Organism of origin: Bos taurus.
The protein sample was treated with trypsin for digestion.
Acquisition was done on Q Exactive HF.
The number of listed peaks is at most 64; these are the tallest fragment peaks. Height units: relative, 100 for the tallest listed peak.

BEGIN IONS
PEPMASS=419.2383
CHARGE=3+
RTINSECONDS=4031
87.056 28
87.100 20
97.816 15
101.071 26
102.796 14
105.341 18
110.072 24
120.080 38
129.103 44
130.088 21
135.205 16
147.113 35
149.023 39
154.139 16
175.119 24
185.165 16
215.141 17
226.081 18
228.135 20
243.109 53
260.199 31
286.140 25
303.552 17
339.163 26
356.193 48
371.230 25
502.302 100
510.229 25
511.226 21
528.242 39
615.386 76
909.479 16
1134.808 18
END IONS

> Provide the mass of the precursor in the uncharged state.
M = (m/z − 1.00728) × 3 = 1254.693 Da.

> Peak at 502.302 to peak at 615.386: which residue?
The separation is 113.084, consistent with leucine or isoleucine (L/I) at residue mass 113.084.

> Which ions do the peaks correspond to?
immonium N: 87.056
a(1): 101.071
y(1)-H2O: 129.103
y(1)-NH3: 130.088
y(1): 147.113
b(2)-NH3: 226.081
internal NL: 228.135
b(2): 243.109
y(2): 260.199
internal LDG: 286.140
b(3)-NH3: 339.163
b(3): 356.193
y(3)-NH3: 371.230
y(4): 502.302
b(5)-H2O: 510.229
b(5): 528.242
y(5): 615.386

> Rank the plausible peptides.
  QNLDGLLNQLK - 99%

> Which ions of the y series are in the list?
y1, y2, y4 and y5.

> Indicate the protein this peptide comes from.
Cytoplasmic dynein 1 heavy chain 1 (DYNC1H1, E1BDX8), residues 1386 to 1396.